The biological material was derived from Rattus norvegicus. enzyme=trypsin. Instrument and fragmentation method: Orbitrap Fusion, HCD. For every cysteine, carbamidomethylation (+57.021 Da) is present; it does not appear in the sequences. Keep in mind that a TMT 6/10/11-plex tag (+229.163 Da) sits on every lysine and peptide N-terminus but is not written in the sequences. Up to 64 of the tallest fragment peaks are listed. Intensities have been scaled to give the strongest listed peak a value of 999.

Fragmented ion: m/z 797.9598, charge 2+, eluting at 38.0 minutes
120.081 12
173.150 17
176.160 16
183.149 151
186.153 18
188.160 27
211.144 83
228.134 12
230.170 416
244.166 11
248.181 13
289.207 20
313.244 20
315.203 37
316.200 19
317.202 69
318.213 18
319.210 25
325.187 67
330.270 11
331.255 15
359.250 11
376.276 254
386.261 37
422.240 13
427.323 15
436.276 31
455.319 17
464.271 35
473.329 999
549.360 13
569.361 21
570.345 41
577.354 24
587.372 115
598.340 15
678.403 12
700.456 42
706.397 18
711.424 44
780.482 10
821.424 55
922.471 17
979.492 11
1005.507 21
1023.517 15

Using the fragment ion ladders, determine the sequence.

From precursor m/z 797.9598 and charge 2+, the neutral mass comes to 1593.905 Da.

b series, N-terminal residue first, counted from a proton (1.007):
b1 317.202: +316.195 = S with the terminal +229.16
b2 464.271: +147.069 = F
b3 577.354: +113.083 = L/I
b4 706.397: +129.043 = E
b5 821.424: +115.027 = D
b6 922.471: +101.047 = T
b7 1023.517: +101.046 = T
How far from the last b ion to MH+ minus water? 553.38 = unidentified residues

Sequence with mass gaps: SFLEDTT{553.38}. I and L are not distinguished.

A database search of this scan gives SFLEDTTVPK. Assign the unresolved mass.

VPK(tmt) accounts for the 553.38 gap (calc. 553.379).
Whole peptide: calculated 1593.902 Da, measured 1593.905.

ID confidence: 99%
Labelled peaks: y2 473.329 | cleaved tag 230.170 | y1 376.276 | b1 317.202 | b5 821.424 | b2 464.271 | a2 436.276 | b3 577.354 | b7-H2O 1005.507 | a1 289.207 | b4 706.397 | y2-H2O 455.319 | b6 922.471 | b7 1023.517 | a3 549.360 | imm(F) 120.081 | a4 678.403 | y1-NH3 359.250